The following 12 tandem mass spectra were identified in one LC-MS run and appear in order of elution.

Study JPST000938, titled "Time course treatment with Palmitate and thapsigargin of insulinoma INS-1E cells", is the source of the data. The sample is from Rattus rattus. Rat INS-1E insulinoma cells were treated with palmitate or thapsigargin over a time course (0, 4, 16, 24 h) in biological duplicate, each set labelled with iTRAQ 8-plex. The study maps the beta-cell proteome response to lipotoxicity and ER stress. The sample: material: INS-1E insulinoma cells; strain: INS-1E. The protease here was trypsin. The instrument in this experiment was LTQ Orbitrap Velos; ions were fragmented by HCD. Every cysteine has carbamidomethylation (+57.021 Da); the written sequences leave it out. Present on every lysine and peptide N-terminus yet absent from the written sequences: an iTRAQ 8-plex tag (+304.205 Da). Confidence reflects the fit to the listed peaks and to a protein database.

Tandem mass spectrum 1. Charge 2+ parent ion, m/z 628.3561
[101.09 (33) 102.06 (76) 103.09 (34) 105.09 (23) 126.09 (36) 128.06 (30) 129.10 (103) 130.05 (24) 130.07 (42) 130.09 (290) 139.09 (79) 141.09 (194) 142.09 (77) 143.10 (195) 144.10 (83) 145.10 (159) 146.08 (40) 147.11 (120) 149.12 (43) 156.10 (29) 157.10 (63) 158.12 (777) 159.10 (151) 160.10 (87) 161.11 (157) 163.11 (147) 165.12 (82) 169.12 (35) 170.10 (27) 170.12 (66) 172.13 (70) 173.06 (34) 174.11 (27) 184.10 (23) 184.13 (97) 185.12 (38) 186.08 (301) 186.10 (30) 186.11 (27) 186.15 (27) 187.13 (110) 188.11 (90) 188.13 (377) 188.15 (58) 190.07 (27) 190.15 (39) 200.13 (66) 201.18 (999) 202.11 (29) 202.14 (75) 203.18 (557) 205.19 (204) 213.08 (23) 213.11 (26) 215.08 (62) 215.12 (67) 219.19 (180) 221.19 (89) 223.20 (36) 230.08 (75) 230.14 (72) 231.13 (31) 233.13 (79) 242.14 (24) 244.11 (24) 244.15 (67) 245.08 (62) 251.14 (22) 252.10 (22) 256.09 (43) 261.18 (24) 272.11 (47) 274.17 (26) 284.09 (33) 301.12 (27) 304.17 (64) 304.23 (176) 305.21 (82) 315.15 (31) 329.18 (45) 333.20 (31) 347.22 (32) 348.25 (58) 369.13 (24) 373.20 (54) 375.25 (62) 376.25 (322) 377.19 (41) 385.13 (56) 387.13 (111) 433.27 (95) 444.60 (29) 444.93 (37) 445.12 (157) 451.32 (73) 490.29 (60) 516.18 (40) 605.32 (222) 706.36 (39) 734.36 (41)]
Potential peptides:
#1 AGGDEAK - 90%
Formula: C39[13C]14H90N14[15N]2O18
Precursor error: -4.2 ppm
Source protein: Na(+)/H(+) exchange regulatory cofactor NHE-RF1 (Nherf1, Q9JJ19)
Position in protein: 218-224
Ion assignments: imm(E) at 102.06 | cleaved tag at 305.21 | a1 at 348.25 | b1 at 376.25 | b2 at 433.27 | y1 at 451.32 | b3 at 490.29 | b4 at 605.32 | a5 at 706.36 | b5 at 734.36

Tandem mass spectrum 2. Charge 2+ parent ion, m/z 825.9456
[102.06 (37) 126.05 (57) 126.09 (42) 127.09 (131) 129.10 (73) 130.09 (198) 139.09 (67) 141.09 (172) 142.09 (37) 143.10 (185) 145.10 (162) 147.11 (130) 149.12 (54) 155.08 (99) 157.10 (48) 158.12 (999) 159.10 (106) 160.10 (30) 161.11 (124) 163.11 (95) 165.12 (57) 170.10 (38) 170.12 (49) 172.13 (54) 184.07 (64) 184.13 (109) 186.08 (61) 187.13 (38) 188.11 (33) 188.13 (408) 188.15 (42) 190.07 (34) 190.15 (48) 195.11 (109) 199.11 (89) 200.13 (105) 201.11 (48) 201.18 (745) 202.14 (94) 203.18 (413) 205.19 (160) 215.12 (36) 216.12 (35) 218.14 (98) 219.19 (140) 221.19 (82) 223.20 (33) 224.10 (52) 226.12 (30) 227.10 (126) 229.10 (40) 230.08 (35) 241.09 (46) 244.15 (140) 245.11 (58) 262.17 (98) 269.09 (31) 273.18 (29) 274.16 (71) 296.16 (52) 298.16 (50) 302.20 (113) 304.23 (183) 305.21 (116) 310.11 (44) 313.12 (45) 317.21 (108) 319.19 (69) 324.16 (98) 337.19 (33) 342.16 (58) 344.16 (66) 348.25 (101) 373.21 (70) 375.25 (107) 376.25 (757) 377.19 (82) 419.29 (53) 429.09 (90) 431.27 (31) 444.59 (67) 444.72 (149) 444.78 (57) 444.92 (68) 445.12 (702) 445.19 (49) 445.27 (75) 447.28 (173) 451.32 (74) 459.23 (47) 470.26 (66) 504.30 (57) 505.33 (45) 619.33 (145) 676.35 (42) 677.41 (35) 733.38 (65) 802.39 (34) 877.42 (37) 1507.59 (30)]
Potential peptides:
#1 AAGDGGSGPPEK - 90%
Formula: C56[13C]14H115N19[15N]2O24
Precursor error: -4.1 ppm
Source protein: E3 ubiquitin-protein ligase BRE1B (Rnf40, Q8CJB9)
Position in protein: 9-20
Ion assignments: imm(E) at 102.06 | cleaved tag at 305.21 | a1 at 348.25 | b1 at 376.25 | a2 at 419.29 | b2 at 447.28 | y1 at 451.32 | b3 at 504.30 | b4 at 619.33 | b5 at 676.35 | y3 at 677.41 | b6 at 733.38 | b7-H2O at 802.39 | b8 at 877.42

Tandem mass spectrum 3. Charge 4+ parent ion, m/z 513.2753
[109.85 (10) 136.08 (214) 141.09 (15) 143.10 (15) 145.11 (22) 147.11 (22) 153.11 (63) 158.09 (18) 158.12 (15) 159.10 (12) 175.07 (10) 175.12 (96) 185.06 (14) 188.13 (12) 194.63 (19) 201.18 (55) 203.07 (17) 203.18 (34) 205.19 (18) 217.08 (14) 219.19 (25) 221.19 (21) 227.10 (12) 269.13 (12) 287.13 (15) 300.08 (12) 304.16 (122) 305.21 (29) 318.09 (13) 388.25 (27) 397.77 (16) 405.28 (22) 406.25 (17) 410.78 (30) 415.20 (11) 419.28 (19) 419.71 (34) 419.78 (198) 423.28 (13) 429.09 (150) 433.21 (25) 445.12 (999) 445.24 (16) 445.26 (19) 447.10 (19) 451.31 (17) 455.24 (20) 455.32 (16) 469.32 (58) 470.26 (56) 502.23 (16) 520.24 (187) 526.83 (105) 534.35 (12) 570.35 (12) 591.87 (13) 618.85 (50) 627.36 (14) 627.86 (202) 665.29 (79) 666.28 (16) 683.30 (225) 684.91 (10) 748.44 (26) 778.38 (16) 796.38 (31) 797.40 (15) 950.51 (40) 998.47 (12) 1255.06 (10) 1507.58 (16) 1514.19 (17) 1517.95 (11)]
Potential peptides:
#1 TKVDSDLYSEER - 99%
Formula: C74[13C]14H144N22[15N]2O31
Precursor error: -5.8 ppm
Source protein: Interferon gamma inducible protein, isoform CRA_a (Ifi47, A6HDU9)
Position in protein: 200-211
Ion assignments: imm(Y) at 136.08 | y1-NH3 at 158.09 | internal DS-CO at 175.07 | y1 at 175.12 | internal DS-H2O at 185.06 | internal DS at 203.07 | internal SE at 217.08 | y2-NH3 at 287.13 | internal DSD-H2O at 300.08 | y2 at 304.16 | cleaved tag at 305.21 | internal DSD at 318.09 | b2-H2O²⁺ at 410.78 | y3-H2O at 415.20 | b2²⁺ at 419.78 | y3 at 433.21 | b3²⁺ at 469.32 | y4-H2O at 502.23 | y4 at 520.24 | b4²⁺ at 526.83 | b5²⁺ at 570.35 | b6-H2O²⁺ at 618.85 | b6²⁺ at 627.86 | y5-H2O at 665.29 | y5-NH3 at 666.28 | y5 at 683.30 | y6-H2O at 778.38 | y6 at 796.38

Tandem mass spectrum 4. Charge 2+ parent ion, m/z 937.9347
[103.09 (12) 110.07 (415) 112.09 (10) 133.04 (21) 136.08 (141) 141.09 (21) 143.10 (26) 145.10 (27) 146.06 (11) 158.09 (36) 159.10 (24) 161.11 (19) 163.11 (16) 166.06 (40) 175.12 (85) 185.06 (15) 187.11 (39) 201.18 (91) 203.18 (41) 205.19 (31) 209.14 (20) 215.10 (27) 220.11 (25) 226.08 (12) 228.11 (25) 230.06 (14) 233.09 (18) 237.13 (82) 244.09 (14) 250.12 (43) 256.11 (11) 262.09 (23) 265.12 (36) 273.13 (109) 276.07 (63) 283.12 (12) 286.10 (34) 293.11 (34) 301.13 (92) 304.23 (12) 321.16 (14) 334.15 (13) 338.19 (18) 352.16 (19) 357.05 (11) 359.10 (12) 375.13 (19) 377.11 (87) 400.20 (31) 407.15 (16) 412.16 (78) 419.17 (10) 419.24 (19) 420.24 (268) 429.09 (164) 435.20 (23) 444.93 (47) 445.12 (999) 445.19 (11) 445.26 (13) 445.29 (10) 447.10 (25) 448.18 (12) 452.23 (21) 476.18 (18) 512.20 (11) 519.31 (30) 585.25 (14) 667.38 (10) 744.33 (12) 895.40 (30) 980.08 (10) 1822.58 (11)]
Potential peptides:
#1 DVTCDVHYENYR - 99%
Formula: C73[13C]7H119N22[15N]O27S
Precursor error: -1.2 ppm
Ion assignments: imm(H) at 110.07 | imm(R-NH3) at 112.09 | imm(C(cam)) at 133.04 | imm(Y) at 136.08 | y1-NH3 at 158.09 | y1 at 175.12 | y2-NH3 at 321.16 | y2 at 338.19 | internal DVH at 352.16 | internal TCD-H2O at 359.10 | internal CDV at 375.13 | internal TCD at 377.11 | internal VHY at 400.20 | internal YEN at 407.15 | b1 at 420.24 | y3-NH3 at 435.20 | y3 at 452.23 | internal VTCD at 476.18 | b2 at 519.31 | y5 at 744.33 | b5 at 895.40

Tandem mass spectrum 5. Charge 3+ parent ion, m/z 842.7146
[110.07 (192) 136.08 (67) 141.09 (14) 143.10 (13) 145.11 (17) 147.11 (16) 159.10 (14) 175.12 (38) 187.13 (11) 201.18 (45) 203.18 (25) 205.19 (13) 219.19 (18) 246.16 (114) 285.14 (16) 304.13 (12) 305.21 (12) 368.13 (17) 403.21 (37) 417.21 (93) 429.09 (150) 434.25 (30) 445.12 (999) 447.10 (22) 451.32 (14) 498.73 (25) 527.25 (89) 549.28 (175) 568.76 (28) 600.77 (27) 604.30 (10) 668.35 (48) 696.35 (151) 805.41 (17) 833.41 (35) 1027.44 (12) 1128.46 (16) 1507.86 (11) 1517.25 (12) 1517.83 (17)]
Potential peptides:
#1 EDFHYGM[+15.9949]VVTYQCNTDAR - 99%
Formula: C101[13C]7H160N29[15N]O36S2
Precursor error: -1.5 ppm
Ion assignments: imm(H) at 110.07 | imm(Y) at 136.08 | y1 at 175.12 | y2 at 246.16 | internal FH at 285.14 | internal GM[+15.9949]V at 304.13 | cleaved tag at 305.21 | internal YGM[+15.9949] at 368.13 | b4²⁺ at 417.21 | b1 at 434.25 | b5²⁺ at 498.73 | b6²⁺ at 527.25 | b2 at 549.28 | b7²⁺ at 600.77 | a3 at 668.35 | b3 at 696.35 | a4 at 805.41 | b4 at 833.41 | y8 at 1027.44 | y9 at 1128.46

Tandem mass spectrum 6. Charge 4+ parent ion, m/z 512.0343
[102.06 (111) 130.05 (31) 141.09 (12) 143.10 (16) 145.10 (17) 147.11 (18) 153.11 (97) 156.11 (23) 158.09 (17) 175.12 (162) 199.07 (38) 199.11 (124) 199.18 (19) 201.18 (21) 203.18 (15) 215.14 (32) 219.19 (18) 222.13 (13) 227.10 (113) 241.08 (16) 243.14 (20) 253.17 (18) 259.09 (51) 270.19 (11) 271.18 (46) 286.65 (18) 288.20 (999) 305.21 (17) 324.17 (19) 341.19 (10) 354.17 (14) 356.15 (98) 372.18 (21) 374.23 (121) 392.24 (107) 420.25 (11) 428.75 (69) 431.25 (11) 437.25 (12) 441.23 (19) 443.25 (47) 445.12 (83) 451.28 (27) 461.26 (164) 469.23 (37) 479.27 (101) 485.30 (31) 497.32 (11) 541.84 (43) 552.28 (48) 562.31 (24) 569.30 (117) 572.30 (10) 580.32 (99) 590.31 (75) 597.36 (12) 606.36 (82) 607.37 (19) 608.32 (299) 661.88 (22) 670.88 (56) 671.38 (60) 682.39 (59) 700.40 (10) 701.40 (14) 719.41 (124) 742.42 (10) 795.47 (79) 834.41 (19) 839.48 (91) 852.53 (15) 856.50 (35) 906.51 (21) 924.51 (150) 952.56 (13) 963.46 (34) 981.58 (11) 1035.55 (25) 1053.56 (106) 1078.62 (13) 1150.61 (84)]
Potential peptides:
#1 SSEPEEIIPSRLDIR - 99%
Formula: C81[13C]7H149N24[15N]O30
Precursor error: -1.3 ppm
Source protein: Tyrosine--tRNA ligase, cytoplasmic (Yars1, Q4KM49)
Position in protein: 357-371
Ion assignments: imm(E) at 102.06 | y1-NH3 at 158.09 | y1 at 175.12 | internal EP-CO at 199.11 | internal EI-CO at 215.14 | internal EP at 227.10 | internal EE-H2O at 241.08 | internal EI at 243.14 | internal EE at 259.09 | y2-H2O at 270.19 | y2-NH3 at 271.18 | y2 at 288.20 | cleaved tag at 305.21 | internal PSR at 341.19 | internal EEI-H2O at 354.17 | internal EPE at 356.15 | internal EEI at 372.18 | b1 at 392.24 | y7²⁺ at 428.75 | b2-H2O at 461.26 | internal PEEI at 469.23 | b2 at 479.27 | y8²⁺ at 485.30 | y9²⁺ at 541.84 | internal PSRLD at 569.30 | a3 at 580.32 | b3-H2O at 590.31 | y10-H2O²⁺ at 597.36 | y10²⁺ at 606.36 | b3 at 608.32 | y11-H2O²⁺ at 661.88 | y11²⁺ at 670.88 | y11²⁺ 13C at 671.38 | internal PSRLDI at 682.39 | y12²⁺ at 719.41 | y6-NH3 at 742.42 | b5 at 834.41 | y7-NH3 at 839.48 | y7 at 856.50 | y8-NH3 at 952.56 | b6 at 963.46

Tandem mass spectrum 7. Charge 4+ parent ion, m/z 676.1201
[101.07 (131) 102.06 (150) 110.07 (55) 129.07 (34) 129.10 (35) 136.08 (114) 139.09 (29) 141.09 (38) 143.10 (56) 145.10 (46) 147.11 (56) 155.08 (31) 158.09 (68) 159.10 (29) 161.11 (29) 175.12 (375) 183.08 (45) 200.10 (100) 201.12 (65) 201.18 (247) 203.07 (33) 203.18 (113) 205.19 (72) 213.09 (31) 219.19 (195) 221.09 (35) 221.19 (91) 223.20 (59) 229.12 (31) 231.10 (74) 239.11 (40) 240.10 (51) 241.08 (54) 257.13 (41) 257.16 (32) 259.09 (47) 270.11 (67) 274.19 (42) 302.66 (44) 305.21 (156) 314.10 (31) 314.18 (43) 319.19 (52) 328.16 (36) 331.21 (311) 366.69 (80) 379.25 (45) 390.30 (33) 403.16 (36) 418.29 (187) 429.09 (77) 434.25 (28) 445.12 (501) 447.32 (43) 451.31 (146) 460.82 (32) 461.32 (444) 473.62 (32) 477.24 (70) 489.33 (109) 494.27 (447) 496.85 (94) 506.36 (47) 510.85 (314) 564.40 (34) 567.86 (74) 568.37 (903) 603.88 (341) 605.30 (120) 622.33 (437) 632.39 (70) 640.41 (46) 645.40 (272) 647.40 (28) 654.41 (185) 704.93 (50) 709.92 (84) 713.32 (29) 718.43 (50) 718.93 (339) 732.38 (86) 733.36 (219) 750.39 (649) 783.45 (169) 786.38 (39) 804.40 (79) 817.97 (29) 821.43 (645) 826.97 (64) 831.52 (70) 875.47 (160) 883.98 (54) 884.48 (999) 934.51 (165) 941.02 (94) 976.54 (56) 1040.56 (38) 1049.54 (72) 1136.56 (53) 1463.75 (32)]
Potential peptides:
#1 LAKVDATEESDLAQQYGVR - 99%
Formula: C103[13C]14H193N31[15N]2O39
Precursor error: -1.1 ppm
Source protein: Protein disulfide-isomerase (P4hb, P04785)
Position in protein: 81-99
Ion assignments: imm(Q) at 101.07 | imm(E) at 102.06 | imm(Y) at 136.08 | y1-NH3 at 158.09 | y1 at 175.12 | internal AQ at 200.10 | internal DL-CO at 201.12 | internal SD at 203.07 | internal TE-H2O at 213.09 | internal YG at 221.09 | internal DL at 229.12 | internal TE at 231.10 | internal EE-H2O at 241.08 | internal QQ at 257.13 | y2-NH3 at 257.16 | internal EE at 259.09 | y2 at 274.19 | cleaved tag at 305.21 | y3-NH3 at 314.18 | internal AQQ at 328.16 | y3 at 331.21 | a1 at 390.30 | b1 at 418.29 | b3²⁺ at 461.32 | y4-NH3 at 477.24 | b2 at 489.33 | y4 at 494.27 | b4²⁺ at 510.85 | b5²⁺ at 568.37 | b6²⁺ at 603.88 | y5-NH3 at 605.30 | y5 at 622.33 | b7-H2O²⁺ at 645.40 | internal KVD at 647.40 | b7²⁺ at 654.41 | b8-H2O²⁺ at 709.92 | internal AKVD at 718.43 | b8²⁺ at 718.93 | y6-NH3 at 733.36 | y6 at 750.39 | b9²⁺ at 783.45 | y7-NH3 at 804.40 | b10-H2O²⁺ at 817.97 | y7 at 821.43 | b10²⁺ at 826.97 | b11-H2O²⁺ at 875.47 | b11²⁺ at 884.48 | y8 at 934.51 | b12²⁺ at 941.02 | b13²⁺ at 976.54 | b14²⁺ at 1040.56 | y9 at 1049.54 | y10 at 1136.56

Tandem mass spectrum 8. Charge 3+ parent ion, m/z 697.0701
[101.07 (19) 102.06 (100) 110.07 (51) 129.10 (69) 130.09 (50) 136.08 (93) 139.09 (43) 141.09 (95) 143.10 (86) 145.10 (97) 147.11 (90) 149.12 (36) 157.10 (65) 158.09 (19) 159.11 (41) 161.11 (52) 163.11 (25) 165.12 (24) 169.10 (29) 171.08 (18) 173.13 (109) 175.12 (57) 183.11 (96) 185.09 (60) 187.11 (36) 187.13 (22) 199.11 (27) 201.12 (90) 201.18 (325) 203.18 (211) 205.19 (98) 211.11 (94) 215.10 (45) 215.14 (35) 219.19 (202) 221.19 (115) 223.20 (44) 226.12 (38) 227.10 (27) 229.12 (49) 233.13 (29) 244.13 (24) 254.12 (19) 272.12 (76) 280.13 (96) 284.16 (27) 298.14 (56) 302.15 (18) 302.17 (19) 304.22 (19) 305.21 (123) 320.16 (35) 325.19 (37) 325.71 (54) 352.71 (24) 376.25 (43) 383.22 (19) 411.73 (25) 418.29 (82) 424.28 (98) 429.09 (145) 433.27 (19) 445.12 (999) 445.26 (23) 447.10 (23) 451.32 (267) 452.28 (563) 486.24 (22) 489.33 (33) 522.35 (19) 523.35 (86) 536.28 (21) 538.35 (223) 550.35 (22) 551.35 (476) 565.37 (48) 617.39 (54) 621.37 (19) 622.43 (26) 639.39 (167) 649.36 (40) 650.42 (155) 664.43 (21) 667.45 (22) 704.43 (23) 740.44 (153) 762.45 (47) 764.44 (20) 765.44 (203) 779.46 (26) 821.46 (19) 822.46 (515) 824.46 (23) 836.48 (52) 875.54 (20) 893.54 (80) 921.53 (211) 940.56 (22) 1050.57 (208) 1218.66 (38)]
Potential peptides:
#1 FVVDGVEVSITTSK - 99%
Formula: C80[13C]14H157N21[15N]2O29
Precursor error: -2.1 ppm
Ion assignments: imm(E) at 102.06 | internal VDG at 272.12 | internal SIT-H2O at 284.16 | internal SIT at 302.17 | cleaved tag at 305.21 | a1 at 424.28 | y1 at 451.32 | b1 at 452.28 | a2 at 523.35 | y2 at 538.35 | b2 at 551.35 | a3 at 622.43 | y3 at 639.39 | b3 at 650.42 | y4 at 740.44 | b4 at 765.44 | b5 at 822.46 | a6 at 893.54 | b6 at 921.53 | y6 at 940.56 | b7 at 1050.57 | b9-H2O at 1218.66

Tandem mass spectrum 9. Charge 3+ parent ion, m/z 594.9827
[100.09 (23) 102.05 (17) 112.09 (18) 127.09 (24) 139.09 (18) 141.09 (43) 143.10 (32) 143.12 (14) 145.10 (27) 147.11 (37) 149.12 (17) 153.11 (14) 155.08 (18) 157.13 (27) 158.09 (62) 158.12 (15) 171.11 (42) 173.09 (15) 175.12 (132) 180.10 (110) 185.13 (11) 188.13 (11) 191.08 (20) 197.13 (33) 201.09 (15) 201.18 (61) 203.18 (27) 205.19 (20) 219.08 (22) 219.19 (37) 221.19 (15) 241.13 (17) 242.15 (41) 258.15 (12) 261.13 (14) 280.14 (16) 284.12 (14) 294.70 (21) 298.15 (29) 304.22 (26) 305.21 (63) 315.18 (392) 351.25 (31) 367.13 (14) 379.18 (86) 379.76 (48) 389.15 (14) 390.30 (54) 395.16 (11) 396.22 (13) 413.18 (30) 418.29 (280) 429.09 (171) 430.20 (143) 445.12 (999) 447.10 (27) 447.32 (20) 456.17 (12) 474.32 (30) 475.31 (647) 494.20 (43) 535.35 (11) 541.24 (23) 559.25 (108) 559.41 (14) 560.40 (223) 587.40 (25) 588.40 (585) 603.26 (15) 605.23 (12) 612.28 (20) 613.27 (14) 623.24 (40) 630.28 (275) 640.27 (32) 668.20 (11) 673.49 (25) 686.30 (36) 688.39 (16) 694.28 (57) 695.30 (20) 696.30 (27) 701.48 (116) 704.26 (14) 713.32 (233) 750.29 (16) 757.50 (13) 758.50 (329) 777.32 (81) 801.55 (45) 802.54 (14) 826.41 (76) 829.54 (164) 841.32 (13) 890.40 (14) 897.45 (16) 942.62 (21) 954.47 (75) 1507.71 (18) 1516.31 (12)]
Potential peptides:
#1 LGLLGALM[+15.9949]AEDGM[+15.9949]R - 99%
Formula: C68[13C]7H131N20[15N]O24S2
Precursor error: -3.3 ppm
Source protein: SUMO specific peptidase 3 (Senp3, A0A8I6AGU4)
Position in protein: 191-204
Ion assignments: imm(E) at 102.05 | imm(R-NH3) at 112.09 | internal GL-CO at 143.12 | internal AL-CO at 157.13 | y1-NH3 at 158.09 | internal GL at 171.11 | internal AE-CO at 173.09 | y1 at 175.12 | internal AL at 185.13 | internal M[+15.9949]A-CO at 191.08 | internal AE at 201.09 | internal M[+15.9949]A at 219.08 | internal LGA at 242.15 | y2-CH4SO at 258.15 | internal LM[+15.9949] at 261.13 | cleaved tag at 305.21 | y3-CH4SO at 315.18 | y3 at 379.18 | a1 at 390.30 | b1 at 418.29 | y4-CH4SO at 430.20 | a2 at 447.32 | b2 at 475.31 | y4 at 494.20 | y5-CH4SO at 559.25 | a3 at 560.40 | b3 at 588.40 | y5-H2O at 605.23 | y5 at 623.24 | y6-CH4SO at 630.28 | a4 at 673.49 | y6 at 694.28 | b4 at 701.48 | b5 at 758.50 | y7-CH4SO at 777.32 | a6 at 801.55 | a6 13C at 802.54 | b6 at 829.54 | y7 at 841.32 | y8-CH4SO at 890.40 | b7 at 942.62

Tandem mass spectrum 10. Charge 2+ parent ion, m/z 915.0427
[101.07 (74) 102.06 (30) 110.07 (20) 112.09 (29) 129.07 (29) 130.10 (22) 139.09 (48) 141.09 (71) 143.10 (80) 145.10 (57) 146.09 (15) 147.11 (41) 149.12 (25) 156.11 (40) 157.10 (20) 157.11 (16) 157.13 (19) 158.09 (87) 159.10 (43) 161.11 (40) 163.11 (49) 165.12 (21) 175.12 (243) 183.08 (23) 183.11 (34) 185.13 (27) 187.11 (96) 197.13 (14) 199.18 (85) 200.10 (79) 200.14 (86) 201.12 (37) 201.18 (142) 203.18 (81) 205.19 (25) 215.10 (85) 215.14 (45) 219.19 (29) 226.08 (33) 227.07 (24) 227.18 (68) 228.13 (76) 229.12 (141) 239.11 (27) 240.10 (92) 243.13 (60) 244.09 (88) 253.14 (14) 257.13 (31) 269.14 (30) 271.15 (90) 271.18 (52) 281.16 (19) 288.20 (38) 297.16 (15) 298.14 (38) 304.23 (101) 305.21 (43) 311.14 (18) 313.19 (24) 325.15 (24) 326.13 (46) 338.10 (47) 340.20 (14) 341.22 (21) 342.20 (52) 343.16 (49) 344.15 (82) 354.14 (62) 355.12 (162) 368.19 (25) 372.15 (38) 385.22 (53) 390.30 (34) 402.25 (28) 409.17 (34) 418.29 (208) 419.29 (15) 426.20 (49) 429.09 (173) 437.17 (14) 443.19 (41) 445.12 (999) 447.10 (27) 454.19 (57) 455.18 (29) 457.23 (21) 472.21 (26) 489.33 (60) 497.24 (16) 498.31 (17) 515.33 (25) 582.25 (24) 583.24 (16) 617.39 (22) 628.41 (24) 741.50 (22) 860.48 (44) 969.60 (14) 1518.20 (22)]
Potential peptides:
#1 LAQQDVEILLNLR - 99%
Formula: C74[13C]7H141N22[15N]O24
Precursor error: -0.9 ppm
Source protein: RAD50-interacting protein 1 (Rint1, A0A8I5ZVY6)
Position in protein: 772-784
Ion assignments: imm(Q) at 101.07 | imm(E) at 102.06 | imm(R-NH3) at 112.09 | y1-H2O at 157.11 | y1-NH3 at 158.09 | y1 at 175.12 | y2-NH3 at 271.18 | y2 at 288.20 | cleaved tag at 305.21 | y3-NH3 at 385.22 | a1 at 390.30 | y3 at 402.25 | b1 at 418.29 | b2 at 489.33 | y4-NH3 at 498.31 | y4 at 515.33 | b3 at 617.39 | y5 at 628.41 | y6 at 741.50 | b5 at 860.48 | y8 at 969.60

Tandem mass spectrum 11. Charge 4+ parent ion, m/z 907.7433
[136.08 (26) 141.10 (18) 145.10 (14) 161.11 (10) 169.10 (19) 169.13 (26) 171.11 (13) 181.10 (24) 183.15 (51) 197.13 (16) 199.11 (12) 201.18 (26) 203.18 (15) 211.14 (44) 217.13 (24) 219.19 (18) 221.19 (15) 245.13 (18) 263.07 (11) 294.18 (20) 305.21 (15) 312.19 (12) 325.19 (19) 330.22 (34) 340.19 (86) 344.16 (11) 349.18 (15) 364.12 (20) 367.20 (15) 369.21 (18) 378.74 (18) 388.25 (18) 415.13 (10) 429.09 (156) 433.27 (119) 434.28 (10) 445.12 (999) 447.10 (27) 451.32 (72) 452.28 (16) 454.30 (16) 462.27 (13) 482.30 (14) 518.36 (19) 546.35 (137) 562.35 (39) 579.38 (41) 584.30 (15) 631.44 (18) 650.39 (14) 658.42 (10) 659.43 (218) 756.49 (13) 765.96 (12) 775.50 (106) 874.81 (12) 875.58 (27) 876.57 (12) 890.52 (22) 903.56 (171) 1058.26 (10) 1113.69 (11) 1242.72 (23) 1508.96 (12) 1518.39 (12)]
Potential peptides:
#1 QILPFPLEPAPTLGLFSNYSTM[+15.9949]DPVQK - 90%
Formula: C154[13C]14H263N37[15N]2O47S
Precursor error: -2.2 ppm
Source protein: Zfp385a protein (Zfp385a, B2RYC6)
Position in protein: 58-84
Ion assignments: imm(Y) at 136.08 | internal PTL-H2O at 294.18 | cleaved tag at 305.21 | internal PTL at 312.19 | internal PVQ at 325.19 | internal PLE at 340.19 | internal TM[+15.9949]D at 364.12 | internal PAPT at 367.20 | internal PTLG at 369.21 | y4²⁺ at 388.25 | b1 at 433.27 | y1-NH3 at 434.28 | y1 at 451.32 | a2 at 518.36 | b2 at 546.35 | y2-NH3 at 562.35 | y2 at 579.38 | internal PFPLE at 584.30 | a3 at 631.44 | b3 at 659.43 | b4 at 756.49 | y4 at 775.50 | y5 at 890.52 | b5 at 903.56 | b7 at 1113.69 | b8 at 1242.72

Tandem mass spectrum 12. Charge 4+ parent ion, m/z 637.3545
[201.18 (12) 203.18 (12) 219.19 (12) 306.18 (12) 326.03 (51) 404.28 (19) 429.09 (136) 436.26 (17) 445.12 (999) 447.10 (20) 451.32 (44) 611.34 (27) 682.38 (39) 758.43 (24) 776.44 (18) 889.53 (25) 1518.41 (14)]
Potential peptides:
#1 VSSPTLLEALSSDFLACK - 90%
Formula: C99[13C]14H188N26[15N]2O35S
Precursor error: -1.3 ppm
Source protein: E3 ubiquitin-protein ligase TRIM56 (Trim56, A6J044)
Position in protein: 5-22
Ion assignments: y2²⁺ at 306.18 | b1 at 404.28 | y1 at 451.32 | y2 at 611.34 | y3 at 682.38 | b5-H2O at 758.43 | b5 at 776.44 | b6 at 889.53